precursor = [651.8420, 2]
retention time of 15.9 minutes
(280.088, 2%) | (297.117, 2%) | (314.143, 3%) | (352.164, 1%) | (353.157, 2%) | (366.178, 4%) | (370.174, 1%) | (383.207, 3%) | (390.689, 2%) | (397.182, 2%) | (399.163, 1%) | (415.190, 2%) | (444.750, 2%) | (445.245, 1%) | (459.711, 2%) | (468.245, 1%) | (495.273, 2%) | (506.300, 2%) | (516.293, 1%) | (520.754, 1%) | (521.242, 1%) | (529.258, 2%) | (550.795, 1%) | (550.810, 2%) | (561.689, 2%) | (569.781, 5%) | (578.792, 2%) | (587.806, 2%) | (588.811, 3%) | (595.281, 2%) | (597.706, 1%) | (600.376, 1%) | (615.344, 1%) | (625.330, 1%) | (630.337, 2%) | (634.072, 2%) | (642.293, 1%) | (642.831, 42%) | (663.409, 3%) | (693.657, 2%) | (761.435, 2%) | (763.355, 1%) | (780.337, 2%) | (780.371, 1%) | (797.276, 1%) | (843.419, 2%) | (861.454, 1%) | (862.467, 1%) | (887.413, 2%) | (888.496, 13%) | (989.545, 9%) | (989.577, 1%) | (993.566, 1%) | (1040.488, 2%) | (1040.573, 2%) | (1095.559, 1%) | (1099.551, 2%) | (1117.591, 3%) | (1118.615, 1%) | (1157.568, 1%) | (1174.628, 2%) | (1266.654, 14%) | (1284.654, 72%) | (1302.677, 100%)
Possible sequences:
* QGQTPERPYVK, 0.99
PTMs: none
Molecular formula: C57H91N17O18
Monoisotopic mass: 1301.6728 Da
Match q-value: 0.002
Protein's organism: Caulobacter vibrioides
Neutral mass: 1301.669 Da
Cleavage: one end was not made by the enzyme
Marked peaks:
(280.088, 2%) "none" | (297.117, 2%) "b3-NH3" | (314.143, 3%) "b3" | (352.164, 1%) "none" | (353.157, 2%) "none" | (366.178, 4%) "none" | (370.174, 1%) "none" | (383.207, 3%) "internal PER" | (390.689, 2%) "b7-NH3++" | (397.182, 2%) "b4-H2O" | (399.163, 1%) "none" | (415.190, 2%) "b4" | (444.750, 2%) "y7++" | (445.245, 1%) "none" | (459.711, 2%) "none" | (468.245, 1%) "none" | (495.273, 2%) "y8++" | (506.300, 2%) "y4" | (516.293, 1%) "internal RPYV" | (520.754, 1%) "b9-NH3++" | (521.242, 1%) "none" | (529.258, 2%) "b9++" | (550.795, 1%) "y9-NH3++" | (550.810, 2%) "none" | (561.689, 2%) "none" | (569.781, 5%) "b10-H2O++" | (578.792, 2%) "b10++" | (587.806, 2%) "y10++" | (588.811, 3%) "none" | (595.281, 2%) "none" | (597.706, 1%) "none" | (600.376, 1%) "none" | (615.344, 1%) "none" | (625.330, 1%) "none" | (630.337, 2%) "none" | (634.072, 2%) "none" | (642.293, 1%) "none" | (642.831, 42%) "precursor-H2O++" | (663.409, 3%) "none" | (693.657, 2%) "none" | (761.435, 2%) "none" | (763.355, 1%) "none" | (780.337, 2%) "none" | (780.371, 1%) "b7-NH3" | (797.276, 1%) "none" | (843.419, 2%) "none" | (861.454, 1%) "none" | (862.467, 1%) "none" | (887.413, 2%) "none" | (888.496, 13%) "y7" | (989.545, 9%) "y8" | (989.577, 1%) "none" | (993.566, 1%) "none" | (1040.488, 2%) "b9-NH3" | (1040.573, 2%) "none" | (1095.559, 1%) "none" | (1099.551, 2%) "none" | (1117.591, 3%) "y9" | (1118.615, 1%) "none" | (1157.568, 1%) "none" | (1174.628, 2%) "y10" | (1266.654, 14%) "none" | (1284.654, 72%) "none" | (1302.677, 100%) "precursor"

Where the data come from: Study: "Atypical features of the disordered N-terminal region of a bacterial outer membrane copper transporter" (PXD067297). The sample is from Caulobacter vibrioides NA1000. Sample details: strain: NA1000; medium: PYE. Proteins were subjected to digestion with trypsin. Instrument for these spectra: timsTOF Pro.